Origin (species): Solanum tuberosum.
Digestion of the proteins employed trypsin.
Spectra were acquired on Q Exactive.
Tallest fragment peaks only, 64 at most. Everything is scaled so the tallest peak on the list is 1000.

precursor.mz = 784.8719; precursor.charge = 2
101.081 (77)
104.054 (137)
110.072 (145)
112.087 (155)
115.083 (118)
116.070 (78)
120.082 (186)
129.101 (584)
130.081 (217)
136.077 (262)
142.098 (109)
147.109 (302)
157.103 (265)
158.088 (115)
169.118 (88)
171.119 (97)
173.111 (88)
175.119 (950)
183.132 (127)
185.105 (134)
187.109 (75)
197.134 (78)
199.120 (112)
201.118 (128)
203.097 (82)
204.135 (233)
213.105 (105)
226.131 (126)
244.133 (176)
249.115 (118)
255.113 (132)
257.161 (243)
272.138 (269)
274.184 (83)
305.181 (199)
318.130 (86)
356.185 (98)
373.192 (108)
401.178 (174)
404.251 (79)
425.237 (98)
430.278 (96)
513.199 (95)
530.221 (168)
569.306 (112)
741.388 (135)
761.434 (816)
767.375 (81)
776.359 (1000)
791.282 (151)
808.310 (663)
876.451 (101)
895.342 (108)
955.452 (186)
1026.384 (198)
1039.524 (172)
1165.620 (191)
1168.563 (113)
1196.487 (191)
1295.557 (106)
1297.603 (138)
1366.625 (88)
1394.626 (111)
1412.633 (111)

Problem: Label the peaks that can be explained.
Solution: 776.359 = precursor-NH3++, 175.119 = y1, 761.434 = y7, 808.310 = b6, 272.138 = b2, 136.077 = immonium Y, 257.161 = y2-NH3, 1026.384 = b8, 1196.487 = b10, 401.178 = b3, 1039.524 = y9, 530.221 = b4, 112.087 = immonium R-NH3, 791.282 = b6-NH3, 1297.603 = y11, 104.054 = immonium M, 1168.563 = y10, 1394.626 = b12, 1412.633 = y12, 895.342 = b7, 1295.557 = b11, 430.278 = y4, 513.199 = b4-NH3, 1366.625 = a12, 274.184 = y2

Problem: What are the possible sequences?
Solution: RDEEYDSMIGVVR
Confidence in the match: 0.99

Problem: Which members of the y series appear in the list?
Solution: y1, y2, y4, y7, y9, y10, y11 and y12.